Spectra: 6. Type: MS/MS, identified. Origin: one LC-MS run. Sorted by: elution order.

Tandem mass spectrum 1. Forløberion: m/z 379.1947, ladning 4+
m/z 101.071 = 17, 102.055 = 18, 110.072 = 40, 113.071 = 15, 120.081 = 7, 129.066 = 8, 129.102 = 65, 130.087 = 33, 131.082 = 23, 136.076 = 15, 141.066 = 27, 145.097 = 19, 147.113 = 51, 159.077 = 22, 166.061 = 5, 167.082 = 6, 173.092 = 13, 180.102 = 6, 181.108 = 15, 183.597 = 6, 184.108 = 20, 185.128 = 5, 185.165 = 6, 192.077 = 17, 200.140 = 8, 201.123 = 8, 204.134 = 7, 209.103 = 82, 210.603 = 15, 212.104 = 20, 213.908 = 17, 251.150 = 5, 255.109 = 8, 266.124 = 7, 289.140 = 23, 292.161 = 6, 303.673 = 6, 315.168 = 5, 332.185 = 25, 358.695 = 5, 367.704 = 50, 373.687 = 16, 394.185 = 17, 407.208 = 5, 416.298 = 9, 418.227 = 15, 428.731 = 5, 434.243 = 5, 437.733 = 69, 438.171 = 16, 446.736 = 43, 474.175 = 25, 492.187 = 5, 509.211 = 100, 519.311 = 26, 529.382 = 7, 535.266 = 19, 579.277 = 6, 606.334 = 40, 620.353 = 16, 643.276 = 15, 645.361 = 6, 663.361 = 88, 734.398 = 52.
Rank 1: AHGQDLGTAGSCLRK
Chance of being right: 0.99
Elemental formula: C61H104N22O21S
Bond coverage: 12 of 14
Protein: Collagen alpha-1(IV) chain (Col4a1, P02463)
Marked peaks:
m/z 101.071 = 17 "Imm-Q", 102.055 = 18 "?", 110.072 = 40 "Imm-H", 113.071 = 15 "?", 120.081 = 7 "?", 129.066 = 8 "AG internal", 129.102 = 65 "y1-H2O", 130.087 = 33 "y1-NH3", 131.082 = 23 "GT-CO internal", 136.076 = 15 "?", 141.066 = 27 "GT-H2O internal", 145.097 = 19 "TA-CO internal", 147.113 = 51 "y1", 159.077 = 22 "GT internal", 166.061 = 5 "?", 167.082 = 6 "?", 173.092 = 13 "TA internal", 180.102 = 6 "?", 181.108 = 15 "a2", 183.597 = 6 "?", 184.108 = 20 "?", 185.128 = 5 "?", 185.165 = 6 "?", 192.077 = 17 "?", 200.140 = 8 "y3-NH3^2", 201.123 = 8 "?", 204.134 = 7 "?", 209.103 = 82 "b2", 210.603 = 15 "?", 212.104 = 20 "?", 213.908 = 17 "?", 251.150 = 5 "?", 255.109 = 8 "b5^2", 266.124 = 7 "b3", 289.140 = 23 "?", 292.161 = 6 "?", 303.673 = 6 "y5^2", 315.168 = 5 "?", 332.185 = 25 "y6^2", 358.695 = 5 "y7-H2O^2", 367.704 = 50 "y7^2", 373.687 = 16 "?", 394.185 = 17 "b4", 407.208 = 5 "?", 416.298 = 9 "y3", 418.227 = 15 "y8^2", 428.731 = 5 "?", 434.243 = 5 "?", 437.733 = 69 "y9-H2O^2", 438.171 = 16 "HGQD internal", 446.736 = 43 "y9^2", 474.175 = 25 "?", 492.187 = 5 "b5-NH3", 509.211 = 100 "b5", 519.311 = 26 "y4", 529.382 = 7 "?", 535.266 = 19 "?", 579.277 = 6 "?", 606.334 = 40 "y5", 620.353 = 16 "?", 643.276 = 15 "?", 645.361 = 6 "?", 663.361 = 88 "y6", 734.398 = 52 "y7".

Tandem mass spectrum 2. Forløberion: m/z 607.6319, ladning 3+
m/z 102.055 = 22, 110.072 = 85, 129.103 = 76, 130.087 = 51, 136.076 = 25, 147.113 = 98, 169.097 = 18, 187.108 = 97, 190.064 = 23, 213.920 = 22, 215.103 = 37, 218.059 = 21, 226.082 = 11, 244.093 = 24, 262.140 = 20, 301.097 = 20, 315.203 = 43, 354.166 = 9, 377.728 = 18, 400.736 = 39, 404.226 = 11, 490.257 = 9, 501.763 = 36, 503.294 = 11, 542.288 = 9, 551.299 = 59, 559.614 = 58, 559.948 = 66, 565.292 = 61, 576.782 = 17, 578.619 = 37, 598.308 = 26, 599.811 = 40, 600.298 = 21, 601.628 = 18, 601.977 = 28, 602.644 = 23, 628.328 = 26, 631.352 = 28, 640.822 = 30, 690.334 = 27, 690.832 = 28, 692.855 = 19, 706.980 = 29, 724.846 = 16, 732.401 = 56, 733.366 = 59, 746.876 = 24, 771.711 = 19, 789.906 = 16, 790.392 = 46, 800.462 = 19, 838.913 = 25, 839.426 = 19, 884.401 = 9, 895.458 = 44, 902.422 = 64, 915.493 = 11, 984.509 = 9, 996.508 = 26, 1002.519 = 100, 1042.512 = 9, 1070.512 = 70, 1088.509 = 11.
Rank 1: SGPSLHREYGSTSSIDK
Chance of being right: 0.90
Elemental formula: C76H121N23O29
Bond coverage: 7 of 16
Protein: Signal-induced proliferation-associated 1-like protein 1 (Sipa1l1, Q8C0T5)
Marked peaks:
m/z 102.055 = 22 "Imm-E", 110.072 = 85 "Imm-H", 129.103 = 76 "y1-H2O", 130.087 = 51 "y1-NH3", 136.076 = 25 "Imm-Y", 147.113 = 98 "y1", 169.097 = 18 "?", 187.108 = 97 "?", 190.064 = 23 "?", 213.920 = 22 "?", 215.103 = 37 "?", 218.059 = 21 "?", 226.082 = 11 "?", 244.093 = 24 "?", 262.140 = 20 "y2", 301.097 = 20 "?", 315.203 = 43 "?", 354.166 = 9 "?", 377.728 = 18 "?", 400.736 = 39 "?", 404.226 = 11 "?", 490.257 = 9 "?", 501.763 = 36 "?", 503.294 = 11 "?", 542.288 = 9 "?", 551.299 = 59 "?", 559.614 = 58 "y15^3", 559.948 = 66 "y15^3 isotope", 565.292 = 61 "?", 576.782 = 17 "?", 578.619 = 37 "y16^3", 598.308 = 26 "?", 599.811 = 40 "?", 600.298 = 21 "?", 601.628 = 18 "parent-H2O^3", 601.977 = 28 "?", 602.644 = 23 "?", 628.328 = 26 "?", 631.352 = 28 "?", 640.822 = 30 "?", 690.334 = 27 "y12^2", 690.832 = 28 "y12^2 isotope", 692.855 = 19 "?", 706.980 = 29 "?", 724.846 = 16 "?", 732.401 = 56 "?", 733.366 = 59 "?", 746.876 = 24 "y13^2", 771.711 = 19 "?", 789.906 = 16 "?", 790.392 = 46 "y14^2", 800.462 = 19 "?", 838.913 = 25 "y15^2", 839.426 = 19 "?", 884.401 = 9 "?", 895.458 = 44 "?", 902.422 = 64 "?", 915.493 = 11 "?", 984.509 = 9 "?", 996.508 = 26 "?", 1002.519 = 100 "?", 1042.512 = 9 "?", 1070.512 = 70 "?", 1088.509 = 11 "?".

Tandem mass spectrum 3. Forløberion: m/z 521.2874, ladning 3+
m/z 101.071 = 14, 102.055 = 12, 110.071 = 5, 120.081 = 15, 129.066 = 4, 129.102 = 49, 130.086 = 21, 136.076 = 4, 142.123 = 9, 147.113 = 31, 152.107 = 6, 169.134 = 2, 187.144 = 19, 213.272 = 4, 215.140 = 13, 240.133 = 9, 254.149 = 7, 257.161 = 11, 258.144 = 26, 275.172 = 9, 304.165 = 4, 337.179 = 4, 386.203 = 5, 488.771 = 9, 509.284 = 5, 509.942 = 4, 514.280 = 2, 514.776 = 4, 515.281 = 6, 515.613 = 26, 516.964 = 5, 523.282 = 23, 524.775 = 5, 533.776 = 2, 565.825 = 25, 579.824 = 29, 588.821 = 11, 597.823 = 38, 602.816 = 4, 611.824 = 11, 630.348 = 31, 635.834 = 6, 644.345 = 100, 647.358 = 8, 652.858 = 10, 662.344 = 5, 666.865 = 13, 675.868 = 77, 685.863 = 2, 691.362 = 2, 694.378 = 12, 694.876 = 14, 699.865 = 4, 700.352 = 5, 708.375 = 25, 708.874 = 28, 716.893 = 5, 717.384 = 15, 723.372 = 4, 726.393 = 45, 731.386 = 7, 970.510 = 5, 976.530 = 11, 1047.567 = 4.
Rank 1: RSSWRVVSSIEQK
Chance of being right: 0.99
Elemental formula: C67H112N22O21
Bond coverage: 6 of 12
Marked peaks:
m/z 101.071 = 14 "Imm-Q", 102.055 = 12 "Imm-E", 110.071 = 5 "?", 120.081 = 15 "?", 129.066 = 4 "?", 129.102 = 49 "y1-H2O", 130.086 = 21 "y1-NH3", 136.076 = 4 "?", 142.123 = 9 "?", 147.113 = 31 "y1", 152.107 = 6 "?", 169.134 = 2 "?", 187.144 = 19 "?", 213.272 = 4 "?", 215.140 = 13 "?", 240.133 = 9 "?", 254.149 = 7 "?", 257.161 = 11 "y2-H2O", 258.144 = 26 "y2-NH3", 275.172 = 9 "y2", 304.165 = 4 "?", 337.179 = 4 "b5^2", 386.203 = 5 "y3-H2O", 488.771 = 9 "?", 509.284 = 5 "?", 509.942 = 4 "?", 514.280 = 2 "b9-H2O^2", 514.776 = 4 "?", 515.281 = 6 "parent-H2O^3", 515.613 = 26 "parent-NH3^3", 516.964 = 5 "?", 523.282 = 23 "b9^2", 524.775 = 5 "?", 533.776 = 2 "?", 565.825 = 25 "?", 579.824 = 29 "b10^2", 588.821 = 11 "?", 597.823 = 38 "?", 602.816 = 4 "?", 611.824 = 11 "?", 630.348 = 31 "?", 635.834 = 6 "b11-NH3^2", 644.345 = 100 "b11^2", 647.358 = 8 "?", 652.858 = 10 "?", 662.344 = 5 "?", 666.865 = 13 "?", 675.868 = 77 "?", 685.863 = 2 "?", 691.362 = 2 "y6", 694.378 = 12 "y12-H2O^2", 694.876 = 14 "y12-H2O^2 isotope", 699.865 = 4 "b12-NH3^2", 700.352 = 5 "?", 708.375 = 25 "b12^2", 708.874 = 28 "b12^2 isotope", 716.893 = 5 "?", 717.384 = 15 "?", 723.372 = 4 "?", 726.393 = 45 "?", 731.386 = 7 "?", 970.510 = 5 "?", 976.530 = 11 "?", 1047.567 = 4 "?".

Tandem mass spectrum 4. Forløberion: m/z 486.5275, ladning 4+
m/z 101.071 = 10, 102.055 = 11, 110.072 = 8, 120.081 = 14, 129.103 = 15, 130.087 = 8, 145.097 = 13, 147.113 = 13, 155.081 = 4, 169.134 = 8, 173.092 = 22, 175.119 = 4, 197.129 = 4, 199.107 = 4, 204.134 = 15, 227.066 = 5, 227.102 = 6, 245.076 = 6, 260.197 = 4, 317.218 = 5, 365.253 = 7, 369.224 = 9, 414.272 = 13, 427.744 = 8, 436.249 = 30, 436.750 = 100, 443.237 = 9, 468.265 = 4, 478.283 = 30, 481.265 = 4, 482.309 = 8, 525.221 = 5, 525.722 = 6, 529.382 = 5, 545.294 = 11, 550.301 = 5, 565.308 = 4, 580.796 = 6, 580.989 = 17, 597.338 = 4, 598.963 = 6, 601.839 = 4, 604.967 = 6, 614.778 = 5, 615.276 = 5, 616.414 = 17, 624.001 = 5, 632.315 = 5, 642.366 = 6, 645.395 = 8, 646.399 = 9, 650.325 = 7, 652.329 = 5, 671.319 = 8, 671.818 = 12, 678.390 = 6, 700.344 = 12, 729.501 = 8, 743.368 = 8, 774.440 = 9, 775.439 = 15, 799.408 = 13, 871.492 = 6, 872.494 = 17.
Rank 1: LRLTPQHDQIQAQPLGK
Chance of being right: 0.90
Elemental formula: C85H143N27O25
Bond coverage: 7 of 16
Protein: mRNA-decapping enzyme 1A (Dcp1a, Q91YD3)
Marked peaks:
m/z 101.071 = 10 "Imm-Q", 102.055 = 11 "?", 110.072 = 8 "Imm-H", 120.081 = 14 "?", 129.103 = 15 "y1-H2O", 130.087 = 8 "y1-NH3", 145.097 = 13 "?", 147.113 = 13 "y1", 155.081 = 4 "?", 169.134 = 8 "?", 173.092 = 22 "?", 175.119 = 4 "?", 197.129 = 4 "?", 199.107 = 4 "?", 204.134 = 15 "y2", 227.066 = 5 "?", 227.102 = 6 "?", 245.076 = 6 "?", 260.197 = 4 "?", 317.218 = 5 "y3", 365.253 = 7 "?", 369.224 = 9 "?", 414.272 = 13 "y4", 427.744 = 8 "?", 436.249 = 30 "?", 436.750 = 100 "?", 443.237 = 9 "?", 468.265 = 4 "?", 478.283 = 30 "?", 481.265 = 4 "b8^2", 482.309 = 8 "?", 525.221 = 5 "?", 525.722 = 6 "?", 529.382 = 5 "?", 545.294 = 11 "b9^2", 550.301 = 5 "?", 565.308 = 4 "?", 580.796 = 6 "?", 580.989 = 17 "?", 597.338 = 4 "?", 598.963 = 6 "?", 601.839 = 4 "b10^2", 604.967 = 6 "?", 614.778 = 5 "?", 615.276 = 5 "?", 616.414 = 17 "?", 624.001 = 5 "?", 632.315 = 5 "?", 642.366 = 6 "?", 645.395 = 8 "?", 646.399 = 9 "?", 650.325 = 7 "?", 652.329 = 5 "?", 671.319 = 8 "?", 671.818 = 12 "?", 678.390 = 6 "?", 700.344 = 12 "?", 729.501 = 8 "?", 743.368 = 8 "?", 774.440 = 9 "?", 775.439 = 15 "?", 799.408 = 13 "?", 871.492 = 6 "?", 872.494 = 17 "?".

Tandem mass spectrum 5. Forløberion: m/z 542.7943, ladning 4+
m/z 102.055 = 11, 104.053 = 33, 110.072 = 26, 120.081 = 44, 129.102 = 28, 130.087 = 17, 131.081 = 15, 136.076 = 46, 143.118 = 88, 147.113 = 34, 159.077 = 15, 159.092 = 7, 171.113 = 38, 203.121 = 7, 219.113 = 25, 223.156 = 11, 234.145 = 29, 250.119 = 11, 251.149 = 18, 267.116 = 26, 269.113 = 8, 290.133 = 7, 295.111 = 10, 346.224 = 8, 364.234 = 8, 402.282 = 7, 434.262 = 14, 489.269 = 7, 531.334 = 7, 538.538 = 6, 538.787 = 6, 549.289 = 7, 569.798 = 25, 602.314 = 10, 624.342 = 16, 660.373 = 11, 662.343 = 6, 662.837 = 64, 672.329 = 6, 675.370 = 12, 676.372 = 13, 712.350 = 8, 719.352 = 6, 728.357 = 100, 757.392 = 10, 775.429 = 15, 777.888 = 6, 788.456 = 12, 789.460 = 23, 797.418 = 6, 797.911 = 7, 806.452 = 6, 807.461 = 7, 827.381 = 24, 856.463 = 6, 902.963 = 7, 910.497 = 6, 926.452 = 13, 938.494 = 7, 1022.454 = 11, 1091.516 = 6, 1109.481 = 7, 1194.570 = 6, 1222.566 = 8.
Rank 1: HLLPLTDRVDSFNEEVRK
Chance of being right: 0.90
Elemental formula: C95H154N28O30
Bond coverage: 6 of 17
Protein: Integrin beta-5 (Itgb5, O70309)
Marked peaks:
m/z 102.055 = 11 "Imm-E", 104.053 = 33 "?", 110.072 = 26 "Imm-H", 120.081 = 44 "Imm-F", 129.102 = 28 "y1-H2O", 130.087 = 17 "y1-NH3", 131.081 = 15 "?", 136.076 = 46 "?", 143.118 = 88 "?", 147.113 = 34 "y1", 159.077 = 15 "?", 159.092 = 7 "?", 171.113 = 38 "?", 203.121 = 7 "?", 219.113 = 25 "?", 223.156 = 11 "a2", 234.145 = 29 "?", 250.119 = 11 "?", 251.149 = 18 "b2", 267.116 = 26 "?", 269.113 = 8 "?", 290.133 = 7 "?", 295.111 = 10 "?", 346.224 = 8 "b3-H2O", 364.234 = 8 "b3", 402.282 = 7 "y3", 434.262 = 14 "?", 489.269 = 7 "?", 531.334 = 7 "?", 538.538 = 6 "parent-NH3^4", 538.787 = 6 "parent-NH3^4 isotope", 549.289 = 7 "?", 569.798 = 25 "?", 602.314 = 10 "y15^3", 624.342 = 16 "b11^2", 660.373 = 11 "y5", 662.343 = 6 "?", 662.837 = 64 "?", 672.329 = 6 "?", 675.370 = 12 "?", 676.372 = 13 "?", 712.350 = 8 "?", 719.352 = 6 "?", 728.357 = 100 "?", 757.392 = 10 "y6-NH3", 775.429 = 15 "?", 777.888 = 6 "?", 788.456 = 12 "?", 789.460 = 23 "?", 797.418 = 6 "?", 797.911 = 7 "?", 806.452 = 6 "?", 807.461 = 7 "?", 827.381 = 24 "?", 856.463 = 6 "?", 902.963 = 7 "y15^2", 910.497 = 6 "?", 926.452 = 13 "?", 938.494 = 7 "?", 1022.454 = 11 "?", 1091.516 = 6 "?", 1109.481 = 7 "?", 1194.570 = 6 "?", 1222.566 = 8 "?".

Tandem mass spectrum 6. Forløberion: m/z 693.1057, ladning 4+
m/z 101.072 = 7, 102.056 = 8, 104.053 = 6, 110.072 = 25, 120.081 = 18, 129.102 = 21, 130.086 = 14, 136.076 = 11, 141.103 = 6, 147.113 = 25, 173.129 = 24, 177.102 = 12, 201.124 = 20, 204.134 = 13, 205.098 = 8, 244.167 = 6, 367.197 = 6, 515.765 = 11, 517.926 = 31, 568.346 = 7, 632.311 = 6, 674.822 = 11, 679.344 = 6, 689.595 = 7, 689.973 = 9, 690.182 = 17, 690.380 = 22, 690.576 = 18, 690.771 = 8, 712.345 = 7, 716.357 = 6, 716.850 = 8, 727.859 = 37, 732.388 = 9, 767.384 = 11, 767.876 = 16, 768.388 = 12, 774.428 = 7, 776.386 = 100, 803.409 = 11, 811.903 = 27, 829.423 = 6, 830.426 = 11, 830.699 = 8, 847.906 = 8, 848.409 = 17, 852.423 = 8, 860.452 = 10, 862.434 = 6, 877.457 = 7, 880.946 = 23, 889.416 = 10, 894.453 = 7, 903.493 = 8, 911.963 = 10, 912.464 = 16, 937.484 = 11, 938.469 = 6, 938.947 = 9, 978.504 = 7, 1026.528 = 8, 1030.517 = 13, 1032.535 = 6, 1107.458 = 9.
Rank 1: SSGPTSLFAVTVAPPGARQGQQQAGGDGK
Chance of being right: 0.90
Elemental formula: C117H189N37O41
Bond coverage: 7 of 28
Protein: Heterogeneous nuclear ribonucleoprotein U (Hnrnpu, Q8VEK3)
Marked peaks:
m/z 101.072 = 7 "Imm-Q", 102.056 = 8 "?", 104.053 = 6 "?", 110.072 = 25 "?", 120.081 = 18 "Imm-F", 129.102 = 21 "y1-H2O", 130.086 = 14 "y1-NH3", 136.076 = 11 "?", 141.103 = 6 "?", 147.113 = 25 "y1", 173.129 = 24 "SL-CO internal", 177.102 = 12 "?", 201.124 = 20 "SL internal", 204.134 = 13 "y2", 205.098 = 8 "?", 244.167 = 6 "?", 367.197 = 6 "?", 515.765 = 11 "?", 517.926 = 31 "y16^3", 568.346 = 7 "?", 632.311 = 6 "?", 674.822 = 11 "?", 679.344 = 6 "?", 689.595 = 7 "?", 689.973 = 9 "?", 690.182 = 17 "?", 690.380 = 22 "?", 690.576 = 18 "?", 690.771 = 8 "?", 712.345 = 7 "?", 716.357 = 6 "?", 716.850 = 8 "?", 727.859 = 37 "y15^2", 732.388 = 9 "?", 767.384 = 11 "y16-H2O^2", 767.876 = 16 "y16-NH3^2", 768.388 = 12 "?", 774.428 = 7 "?", 776.386 = 100 "y16^2", 803.409 = 11 "?", 811.903 = 27 "y17^2", 829.423 = 6 "?", 830.426 = 11 "?", 830.699 = 8 "?", 847.906 = 8 "?", 848.409 = 17 "b9", 852.423 = 8 "?", 860.452 = 10 "?", 862.434 = 6 "?", 877.457 = 7 "?", 880.946 = 23 "?", 889.416 = 10 "?", 894.453 = 7 "?", 903.493 = 8 "?", 911.963 = 10 "y19^2", 912.464 = 16 "y19^2 isotope", 937.484 = 11 "?", 938.469 = 6 "?", 938.947 = 9 "?", 978.504 = 7 "?", 1026.528 = 8 "?", 1030.517 = 13 "b11-H2O", 1032.535 = 6 "?", 1107.458 = 9 "?".

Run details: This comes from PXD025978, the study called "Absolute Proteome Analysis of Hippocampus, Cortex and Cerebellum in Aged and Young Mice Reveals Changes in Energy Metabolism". This one is from Mus musculus. The sample: strain: C57BL/10J; extract: SDS lysate, MED FASP LysC and trypsin digest. Enzyme used for proteolysis: trypsin. Tandem mass spectra were obtained on Q Exactive HF by means of HCD fragmentation.